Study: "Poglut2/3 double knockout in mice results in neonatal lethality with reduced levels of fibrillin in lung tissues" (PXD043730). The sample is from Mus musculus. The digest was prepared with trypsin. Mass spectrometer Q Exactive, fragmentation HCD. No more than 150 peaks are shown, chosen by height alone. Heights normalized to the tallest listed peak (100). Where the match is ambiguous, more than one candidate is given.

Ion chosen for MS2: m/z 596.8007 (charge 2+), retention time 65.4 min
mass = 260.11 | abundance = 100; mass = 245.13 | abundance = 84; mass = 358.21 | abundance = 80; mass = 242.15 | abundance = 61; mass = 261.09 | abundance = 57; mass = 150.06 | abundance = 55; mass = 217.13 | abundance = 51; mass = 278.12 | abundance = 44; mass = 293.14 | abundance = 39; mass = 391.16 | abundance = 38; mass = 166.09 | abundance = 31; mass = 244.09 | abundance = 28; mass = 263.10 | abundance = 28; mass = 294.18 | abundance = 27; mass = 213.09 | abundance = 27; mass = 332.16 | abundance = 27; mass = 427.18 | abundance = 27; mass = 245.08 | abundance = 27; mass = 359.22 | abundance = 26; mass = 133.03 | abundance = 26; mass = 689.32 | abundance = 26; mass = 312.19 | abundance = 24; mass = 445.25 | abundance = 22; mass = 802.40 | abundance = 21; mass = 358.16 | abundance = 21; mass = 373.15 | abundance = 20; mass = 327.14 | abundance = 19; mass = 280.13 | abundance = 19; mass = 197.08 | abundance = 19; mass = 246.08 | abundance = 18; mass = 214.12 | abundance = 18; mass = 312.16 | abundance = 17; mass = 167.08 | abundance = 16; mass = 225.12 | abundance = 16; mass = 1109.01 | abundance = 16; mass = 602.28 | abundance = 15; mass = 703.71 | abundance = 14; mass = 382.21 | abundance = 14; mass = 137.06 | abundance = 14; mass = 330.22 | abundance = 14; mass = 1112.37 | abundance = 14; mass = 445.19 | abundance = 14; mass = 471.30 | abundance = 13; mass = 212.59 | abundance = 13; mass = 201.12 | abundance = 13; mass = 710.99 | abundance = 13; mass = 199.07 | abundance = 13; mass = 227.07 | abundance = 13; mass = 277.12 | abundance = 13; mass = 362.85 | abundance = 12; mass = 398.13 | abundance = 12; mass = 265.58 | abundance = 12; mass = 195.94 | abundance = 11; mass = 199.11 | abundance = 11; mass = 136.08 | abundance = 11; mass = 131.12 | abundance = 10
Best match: EDLSPFIIQM (confidence 0.99)
Chemical formula: C54H85N11O17S | Precursor error: +1.9 ppm | Matched intensity: 40% | Bonds covered: 7 of 9 | Source protein: Nidogen-1 (Nid1, P10493) | Protein positions: 124-133 | Species: Mus musculus | Observed mass: 1191.587 Da | Specificity: one end was not made by the enzyme | Order not fixed by the main ion series: E1-D2, P5-F6
Explained peaks:
150.06 → y1
278.12 → y2
245.08 → b2
358.16 → b3
445.19 → b4
689.32 → b6
802.40 → b7
260.11 → y2-18
261.09 → y2-17
227.07 → b2-18
427.18 → b4-18
332.16 → internal SPF
358.21 → internal PFI
445.25 → internal LSPF
471.30 → internal PFII
359.22 → internal PFI isotope